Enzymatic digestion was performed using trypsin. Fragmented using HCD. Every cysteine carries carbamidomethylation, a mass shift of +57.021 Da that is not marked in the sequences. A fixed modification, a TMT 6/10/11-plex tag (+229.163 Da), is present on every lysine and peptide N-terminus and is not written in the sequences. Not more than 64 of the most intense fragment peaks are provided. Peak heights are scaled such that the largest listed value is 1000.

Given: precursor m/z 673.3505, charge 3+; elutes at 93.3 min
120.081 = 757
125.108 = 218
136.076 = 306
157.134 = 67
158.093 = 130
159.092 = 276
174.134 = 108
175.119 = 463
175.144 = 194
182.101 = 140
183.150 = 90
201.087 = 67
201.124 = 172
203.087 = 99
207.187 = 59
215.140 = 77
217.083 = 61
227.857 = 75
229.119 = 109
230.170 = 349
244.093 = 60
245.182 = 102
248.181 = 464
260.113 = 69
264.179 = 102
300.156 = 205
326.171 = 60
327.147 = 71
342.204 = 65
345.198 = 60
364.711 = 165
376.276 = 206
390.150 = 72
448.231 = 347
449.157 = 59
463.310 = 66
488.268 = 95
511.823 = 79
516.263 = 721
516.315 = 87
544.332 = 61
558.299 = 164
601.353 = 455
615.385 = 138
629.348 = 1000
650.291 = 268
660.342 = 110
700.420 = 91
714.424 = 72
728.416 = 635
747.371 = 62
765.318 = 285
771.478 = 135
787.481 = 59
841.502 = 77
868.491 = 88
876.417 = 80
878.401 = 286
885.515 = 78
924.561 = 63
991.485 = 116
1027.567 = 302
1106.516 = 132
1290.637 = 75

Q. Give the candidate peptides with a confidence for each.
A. DGNIVLADIIDSDSWR
Chance of being right: 99%

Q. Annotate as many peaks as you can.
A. y1 175.119; y3 448.231; y5 650.291; y6 765.318; y7 878.401; y8 991.485; y9 1106.516; y11 1290.637; b1 345.198; b3 516.263; b4 629.348; b5 728.416; b6 841.502; b8 1027.567; y1-NH3 158.093; a3 488.268; a4 601.353; a5 700.420; internal DI-CO 201.124; internal DI 229.119; internal LAD 300.156; internal DII 342.204; imm. W 159.092; intact tag 230.170

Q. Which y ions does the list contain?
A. y1, y3, y5, y6, y7, y8, y9 and y11.

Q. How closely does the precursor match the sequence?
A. The calculated m/z equals 673.3513; accordingly, the error equals -1.1 ppm.

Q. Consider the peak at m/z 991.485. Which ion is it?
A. The peak at m/z 991.485 comes from y8, that is, the last 8 residues (IIDSDSWR), charge 1+.

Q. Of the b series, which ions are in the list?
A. b1, b3, b4, b5, b6 and b8.